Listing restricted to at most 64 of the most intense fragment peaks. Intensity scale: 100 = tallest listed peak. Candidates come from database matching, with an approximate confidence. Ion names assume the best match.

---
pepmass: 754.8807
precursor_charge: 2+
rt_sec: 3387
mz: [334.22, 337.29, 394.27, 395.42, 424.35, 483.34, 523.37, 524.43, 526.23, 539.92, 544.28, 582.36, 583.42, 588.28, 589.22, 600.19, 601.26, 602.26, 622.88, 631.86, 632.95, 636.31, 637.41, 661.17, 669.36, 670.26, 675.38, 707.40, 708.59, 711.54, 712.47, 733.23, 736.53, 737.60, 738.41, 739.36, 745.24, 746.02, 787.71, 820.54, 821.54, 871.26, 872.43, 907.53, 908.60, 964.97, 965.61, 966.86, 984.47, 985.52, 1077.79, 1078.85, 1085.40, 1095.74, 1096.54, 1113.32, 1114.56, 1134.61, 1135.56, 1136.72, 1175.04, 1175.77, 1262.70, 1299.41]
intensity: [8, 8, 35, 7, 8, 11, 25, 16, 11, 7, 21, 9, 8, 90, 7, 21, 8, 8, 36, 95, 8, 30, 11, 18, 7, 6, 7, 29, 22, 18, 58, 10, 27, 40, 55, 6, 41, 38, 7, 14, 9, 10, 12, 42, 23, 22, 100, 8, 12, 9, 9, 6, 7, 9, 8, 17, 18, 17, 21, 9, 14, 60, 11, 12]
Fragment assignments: {"y(4)": 424.35, "y(5)": 523.37, "y(9)": 965.61, "y(9)^2": 483.34, "y(10)^2": 539.92, "y(11)": 1175.77, "y(11)^2": 588.28, "y(12)": 1262.70, "y(12)^2": 631.86, "b(3)": 334.22, "b(5)": 544.28, "b(10)": 1085.40, "b(5)-18": 526.23}
Best candidate: DMSPLPESEVTLGK(+6)
Chance of being right: 0.99
PTMs: a heavy SILAC label on K14; Elemental formula: C58[13C]6H107N15O24S; Theoretical neutral mass: 1507.7535 Da; Matched intensity: 33%; Bonds covered: 6 of 13; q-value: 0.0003; Source protein: Microtubule-associated protein 4 (Map4, P27546); Residues: 473-486; Residues whose order the peaks leave open: D1-M2, P6-E9, T11-K14

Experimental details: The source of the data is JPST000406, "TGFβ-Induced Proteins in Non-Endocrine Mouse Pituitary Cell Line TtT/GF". The sample under study is from Mus musculus. The sample: strain: TtT/GF; material: cultured cells; silac mix: vehicle (light) and TGFβ (heavy); fraction: fraction 1. The digestion used trypsin. Spectrometer: LTQ Orbitrap. Fragment m/z values are accurate only to about 0.5.